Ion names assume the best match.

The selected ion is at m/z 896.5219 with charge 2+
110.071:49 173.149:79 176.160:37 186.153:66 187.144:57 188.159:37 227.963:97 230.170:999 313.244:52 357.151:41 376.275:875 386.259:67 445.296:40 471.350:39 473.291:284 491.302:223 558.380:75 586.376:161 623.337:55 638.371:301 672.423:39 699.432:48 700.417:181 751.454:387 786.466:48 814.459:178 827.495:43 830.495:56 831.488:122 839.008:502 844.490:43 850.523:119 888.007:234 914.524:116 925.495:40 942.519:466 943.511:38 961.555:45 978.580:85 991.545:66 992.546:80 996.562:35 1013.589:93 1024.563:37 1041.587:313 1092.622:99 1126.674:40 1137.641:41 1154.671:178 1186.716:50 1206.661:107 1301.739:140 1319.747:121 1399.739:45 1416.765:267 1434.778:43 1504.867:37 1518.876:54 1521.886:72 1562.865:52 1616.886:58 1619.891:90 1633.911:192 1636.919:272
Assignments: 230.170 cleaved tag | 357.151 int(NNQ) | 376.275 y1 | 445.296 a2 | 471.350 int(K(+229.16)L) | 473.291 b2 | 491.302 y2 | 558.380 a3 | 586.376 b3 | 638.371 y3 | 672.423 a4 | 699.432 int(K(+229.16)LNN) | 700.417 b4 | 751.454 y4 | 786.466 a5 | 814.459 b5 | 830.495 y10-NH3^2 | 839.008 y10^2 | 850.523 y5 | 888.007 p-NH3^2 | 914.524 a6 | 925.495 b6-NH3 | 942.519 b6 | 961.555 y6-NH3 | 978.580 y6 | 1013.589 a7 | 1024.563 b7-NH3 | 1041.587 b7 | 1092.622 y7 | 1126.674 a8 | 1137.641 b8-NH3 | 1154.671 b8 | 1206.661 y8 | 1301.739 b9 | 1319.747 y9 | 1399.739 b10-NH3 | 1416.765 b10
Match: DK(+229.16)LNNQVLFDK(+229.16)
Confidence: high
Matched intensity: 78%
Bond coverage: 10 of 10
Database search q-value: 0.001
From protein: Small ribosomal subunit protein eS25 (RpS25, P48588)
Position in protein: 41-51

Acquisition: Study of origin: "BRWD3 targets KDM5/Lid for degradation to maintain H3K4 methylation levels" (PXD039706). Biological source: Drosophila melanogaster. Experimental condition: material: embryos; time: 18-24 h after egg laying; extract: anti-HA immunoprecipitation; mixed conditions: BRWD3-HA IP and Oregon-R control IP, 3 replicates each. Digestion enzyme: trypsin. Tandem mass spectra were obtained on Orbitrap Fusion by means of HCD fragmentation.